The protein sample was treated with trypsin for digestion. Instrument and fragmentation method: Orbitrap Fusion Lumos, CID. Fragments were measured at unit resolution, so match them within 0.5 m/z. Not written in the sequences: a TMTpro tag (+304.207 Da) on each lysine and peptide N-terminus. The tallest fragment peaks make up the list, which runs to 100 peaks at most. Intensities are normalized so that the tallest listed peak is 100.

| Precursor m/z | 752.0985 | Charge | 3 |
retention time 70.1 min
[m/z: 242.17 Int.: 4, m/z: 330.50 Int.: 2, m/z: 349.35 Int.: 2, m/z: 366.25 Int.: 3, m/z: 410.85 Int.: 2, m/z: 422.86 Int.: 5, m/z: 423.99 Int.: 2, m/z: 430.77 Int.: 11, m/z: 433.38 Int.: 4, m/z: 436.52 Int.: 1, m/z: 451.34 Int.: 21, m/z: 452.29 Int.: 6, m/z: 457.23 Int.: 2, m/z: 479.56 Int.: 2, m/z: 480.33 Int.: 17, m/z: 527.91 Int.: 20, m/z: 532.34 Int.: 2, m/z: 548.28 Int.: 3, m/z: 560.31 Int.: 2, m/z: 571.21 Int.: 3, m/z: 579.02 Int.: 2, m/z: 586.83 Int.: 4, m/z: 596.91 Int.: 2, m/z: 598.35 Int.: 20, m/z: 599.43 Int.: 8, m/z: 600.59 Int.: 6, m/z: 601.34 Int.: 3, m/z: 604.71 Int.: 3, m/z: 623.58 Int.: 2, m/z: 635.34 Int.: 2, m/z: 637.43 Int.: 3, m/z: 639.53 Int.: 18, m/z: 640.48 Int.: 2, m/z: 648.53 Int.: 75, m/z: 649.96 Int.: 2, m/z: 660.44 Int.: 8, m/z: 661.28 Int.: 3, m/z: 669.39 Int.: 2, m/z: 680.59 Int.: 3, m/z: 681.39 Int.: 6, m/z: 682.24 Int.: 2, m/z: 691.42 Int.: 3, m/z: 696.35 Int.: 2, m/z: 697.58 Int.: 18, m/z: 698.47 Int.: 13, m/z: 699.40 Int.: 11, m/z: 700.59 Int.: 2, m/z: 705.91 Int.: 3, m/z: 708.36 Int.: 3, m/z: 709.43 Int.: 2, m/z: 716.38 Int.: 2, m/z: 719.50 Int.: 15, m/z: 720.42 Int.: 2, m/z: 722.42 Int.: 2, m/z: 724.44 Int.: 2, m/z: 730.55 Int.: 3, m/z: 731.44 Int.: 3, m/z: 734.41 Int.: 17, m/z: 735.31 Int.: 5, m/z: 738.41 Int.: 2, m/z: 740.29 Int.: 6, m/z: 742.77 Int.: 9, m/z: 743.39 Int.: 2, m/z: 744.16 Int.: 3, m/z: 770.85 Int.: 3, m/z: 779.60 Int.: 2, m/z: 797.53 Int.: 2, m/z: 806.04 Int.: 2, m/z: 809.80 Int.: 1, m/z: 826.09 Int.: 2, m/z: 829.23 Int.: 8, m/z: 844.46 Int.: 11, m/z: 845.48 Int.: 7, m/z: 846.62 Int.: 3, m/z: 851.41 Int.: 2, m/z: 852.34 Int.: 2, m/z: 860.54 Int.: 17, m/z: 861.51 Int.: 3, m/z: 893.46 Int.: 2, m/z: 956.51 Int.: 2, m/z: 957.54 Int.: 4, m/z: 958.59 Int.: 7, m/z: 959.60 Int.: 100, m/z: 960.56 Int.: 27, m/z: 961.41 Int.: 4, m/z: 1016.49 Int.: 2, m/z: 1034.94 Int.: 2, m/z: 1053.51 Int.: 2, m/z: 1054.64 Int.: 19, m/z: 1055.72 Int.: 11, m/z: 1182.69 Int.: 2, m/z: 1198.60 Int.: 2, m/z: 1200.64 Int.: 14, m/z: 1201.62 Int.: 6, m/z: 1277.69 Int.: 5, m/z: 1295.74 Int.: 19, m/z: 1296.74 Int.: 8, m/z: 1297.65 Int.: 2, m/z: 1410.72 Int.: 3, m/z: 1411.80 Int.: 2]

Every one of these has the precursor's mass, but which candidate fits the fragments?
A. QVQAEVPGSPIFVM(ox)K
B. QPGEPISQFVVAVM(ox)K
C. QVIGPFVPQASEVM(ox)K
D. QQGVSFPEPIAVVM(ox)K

The answer is QVQAEVPGSPIFVM(ox)K, option A. b and y ions with a match: 24 for A, 6 for B, 9 for C and 5 for D.

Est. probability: 99%
Explained peaks: 422.86 is y4++, 430.77 is b5++, 451.34 is y1, 452.29 is y1 isotope, 480.33 is b6++, 527.91 is y6++, 532.34 is b2, 548.28 is b8-H2O++, 598.35 is y2, 599.43 is y2 isotope, 639.53 is y9-H2O++, 648.53 is y9++, 660.44 is b3, 661.28 is b3 isotope, 705.91 is b11++, 731.44 is b4, 779.60 is b12++, 829.23 is b13++, 844.46 is y4, 845.48 is y4 isotope, 860.54 is b5, 861.51 is b5 isotope, 957.54 is y5, 959.60 is b6, 960.56 is b6 isotope, 1054.64 is y6, 1055.72 is y6 isotope, 1200.64 is b9, 1201.62 is b9 isotope, 1295.74 is y9, 1296.74 is y9 isotope, 1410.72 is b11, 1411.80 is b11 isotope